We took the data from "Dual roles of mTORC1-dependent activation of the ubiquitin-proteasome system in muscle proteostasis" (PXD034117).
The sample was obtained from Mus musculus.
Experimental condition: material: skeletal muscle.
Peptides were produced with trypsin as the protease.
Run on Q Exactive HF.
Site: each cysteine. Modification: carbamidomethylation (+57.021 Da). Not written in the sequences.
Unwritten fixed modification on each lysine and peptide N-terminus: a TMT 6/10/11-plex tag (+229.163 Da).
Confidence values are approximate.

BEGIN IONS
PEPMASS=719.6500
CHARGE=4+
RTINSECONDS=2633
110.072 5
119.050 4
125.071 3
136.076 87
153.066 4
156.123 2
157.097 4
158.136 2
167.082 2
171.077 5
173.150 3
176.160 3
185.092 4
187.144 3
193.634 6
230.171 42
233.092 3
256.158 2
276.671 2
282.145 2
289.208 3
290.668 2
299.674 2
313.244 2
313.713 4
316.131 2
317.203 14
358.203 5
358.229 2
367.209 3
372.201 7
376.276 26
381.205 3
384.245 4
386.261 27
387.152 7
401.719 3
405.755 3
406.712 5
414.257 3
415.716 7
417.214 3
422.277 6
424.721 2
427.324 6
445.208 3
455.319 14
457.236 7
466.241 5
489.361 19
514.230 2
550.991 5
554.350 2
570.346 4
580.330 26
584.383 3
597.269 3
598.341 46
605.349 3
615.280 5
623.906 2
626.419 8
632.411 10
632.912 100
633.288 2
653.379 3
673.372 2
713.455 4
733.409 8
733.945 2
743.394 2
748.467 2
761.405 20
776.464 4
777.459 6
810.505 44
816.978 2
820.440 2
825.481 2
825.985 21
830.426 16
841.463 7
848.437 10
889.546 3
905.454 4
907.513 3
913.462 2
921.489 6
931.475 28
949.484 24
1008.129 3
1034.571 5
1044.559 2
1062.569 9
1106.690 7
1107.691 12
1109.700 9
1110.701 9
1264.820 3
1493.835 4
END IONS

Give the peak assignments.
376.276 is y(1), 489.361 is y(2), 626.419 is y(3), 313.713 is y(3)(2+), 713.455 is y(4), 810.505 is y(5), 405.755 is y(5)(2+), 584.383 is y(6)(2+), 1264.820 is y(7), 632.912 is y(7)(2+), 422.277 is y(7)(3+), 733.945 is y(9)(2+), 777.459 is y(10)(2+), 825.985 is y(11)(2+), 550.991 is y(11)(3+), 907.513 is y(12)(2+), 605.349 is y(12)(3+), 317.203 is b(1), 414.257 is b(2), 598.341 is b(4), 761.405 is b(5), 848.437 is b(6), 949.484 is b(7), 1062.569 is b(8), 623.906 is y(7)-H2O(2+), 816.978 is y(11)-H2O(2+), 580.330 is b(4)-H2O, 743.394 is b(5)-H2O, 830.426 is b(6)-H2O, 931.475 is b(7)-H2O, 1044.559 is b(8)-H2O, 289.208 is a(1), 386.261 is a(2), 570.346 is a(4), 733.409 is a(5), 820.440 is a(6), 921.489 is a(7), 1034.571 is a(8), 157.097 is internal PS-CO, 167.082 is internal PS-H2O, 185.092 is internal PS, 282.145 is internal PPS, 387.152 is internal PSSD, 427.324 is internal PK-CO, 445.208 is internal PPSY, 455.319 is internal PK, 633.288 is internal PPSYST, 776.464 is internal PKPSH, 841.463 is internal PSSDPK, 889.546 is internal PKPSHL, 110.072 is imm(H), 136.076 is imm(Y), 230.171 is whole tag

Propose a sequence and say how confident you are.
SPPSYSTLYPSSDPKPSHLK [highly likely]